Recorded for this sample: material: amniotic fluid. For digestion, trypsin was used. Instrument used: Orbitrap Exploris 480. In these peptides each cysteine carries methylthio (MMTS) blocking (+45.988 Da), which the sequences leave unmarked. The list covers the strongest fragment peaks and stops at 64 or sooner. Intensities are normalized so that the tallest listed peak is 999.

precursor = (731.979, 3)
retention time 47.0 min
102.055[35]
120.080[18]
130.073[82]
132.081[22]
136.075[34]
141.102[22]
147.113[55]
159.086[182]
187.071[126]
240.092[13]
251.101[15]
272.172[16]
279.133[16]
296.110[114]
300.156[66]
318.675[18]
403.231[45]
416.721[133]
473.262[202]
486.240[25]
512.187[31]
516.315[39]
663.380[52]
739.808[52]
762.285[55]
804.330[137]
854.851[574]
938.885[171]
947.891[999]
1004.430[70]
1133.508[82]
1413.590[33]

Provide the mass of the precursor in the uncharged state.
Result 2192.915 Da; calc: (m/z − 1.00728) × 3.

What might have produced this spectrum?
DAIWTERPFNSDSYSECK (confidence 99%)

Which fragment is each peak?
y1 (147.11), y2 (296.11), y4 (512.19), y6 (762.29), y12 2+ (739.81), y13 2+ (804.33), y14 2+ (854.85), y15 2+ (947.89), y16 2+ (1004.43), b2 (187.07), b3 (300.16), b4 (486.24), y15-H2O 2+ (938.89), internal SY (251.10), imm(E) (102.06), imm(F) (120.08), imm(Y) (136.08)

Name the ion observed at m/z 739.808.
m/z 739.808 is due to y12 2+, that is, the last 12 residues (RPFNSDSYSECK), charge 2+.

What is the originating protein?
Target of Nesh-SH3 (ABI3BP, Q7Z7G0), residues 939 to 956.

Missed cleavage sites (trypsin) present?
Missed cleavages: none.